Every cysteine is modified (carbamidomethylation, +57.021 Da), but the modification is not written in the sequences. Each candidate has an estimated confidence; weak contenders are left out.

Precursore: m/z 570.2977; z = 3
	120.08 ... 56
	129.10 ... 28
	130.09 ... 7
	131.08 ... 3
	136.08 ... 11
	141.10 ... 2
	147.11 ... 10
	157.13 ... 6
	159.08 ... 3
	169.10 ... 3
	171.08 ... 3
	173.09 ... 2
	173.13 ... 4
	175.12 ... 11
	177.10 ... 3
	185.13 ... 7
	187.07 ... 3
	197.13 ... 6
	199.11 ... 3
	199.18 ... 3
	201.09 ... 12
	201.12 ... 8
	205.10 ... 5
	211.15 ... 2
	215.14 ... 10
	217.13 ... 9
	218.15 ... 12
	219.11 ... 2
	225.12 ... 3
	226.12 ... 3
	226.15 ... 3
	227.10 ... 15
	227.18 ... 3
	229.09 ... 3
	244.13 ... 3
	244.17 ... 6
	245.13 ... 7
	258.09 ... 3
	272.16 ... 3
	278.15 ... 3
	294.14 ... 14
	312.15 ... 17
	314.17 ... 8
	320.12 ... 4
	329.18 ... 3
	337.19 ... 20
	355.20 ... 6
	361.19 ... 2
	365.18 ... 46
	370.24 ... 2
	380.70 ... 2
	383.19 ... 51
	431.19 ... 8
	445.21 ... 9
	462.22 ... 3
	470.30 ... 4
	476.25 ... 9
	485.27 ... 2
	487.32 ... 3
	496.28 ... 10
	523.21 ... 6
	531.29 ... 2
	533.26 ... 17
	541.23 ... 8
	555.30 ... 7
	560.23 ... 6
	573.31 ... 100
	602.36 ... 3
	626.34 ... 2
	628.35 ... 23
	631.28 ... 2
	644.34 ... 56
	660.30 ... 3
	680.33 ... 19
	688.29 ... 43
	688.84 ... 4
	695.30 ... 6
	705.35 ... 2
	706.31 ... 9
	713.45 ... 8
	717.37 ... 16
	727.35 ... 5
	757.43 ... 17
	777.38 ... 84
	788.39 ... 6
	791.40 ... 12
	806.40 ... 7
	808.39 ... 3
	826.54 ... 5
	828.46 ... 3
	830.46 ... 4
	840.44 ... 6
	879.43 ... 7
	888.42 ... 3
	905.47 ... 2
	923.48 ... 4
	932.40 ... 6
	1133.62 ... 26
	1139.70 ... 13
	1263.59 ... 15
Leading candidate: GSSYKGDIALDDVQLK
How sure: probable, 90%
Other possibilities: nothing close
Molecular formula: C74H121N19O27; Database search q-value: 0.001; Protein's organism: Nematostella vectensis; Order not shown by the fragments: G1-D7, V13-L15
Assignments: 129.10 is y1-H2O, 130.09 is y1-NH3, 136.08 is Imm-Y, 147.11 is y1, 244.17 is y4^2+, 370.24 is y3-H2O, 470.30 is y4-NH3, 487.32 is y4, 602.36 is y5, 695.30 is b7, 717.37 is y6, 808.39 is b8, 830.46 is y7, 879.43 is b9

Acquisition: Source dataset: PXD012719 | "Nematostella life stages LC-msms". This sample is of Nematostella vectensis origin. Digest: trypsin. Spectra were acquired on Q Exactive. Fragments with a clear isotope pattern were recalculated as singly charged ions.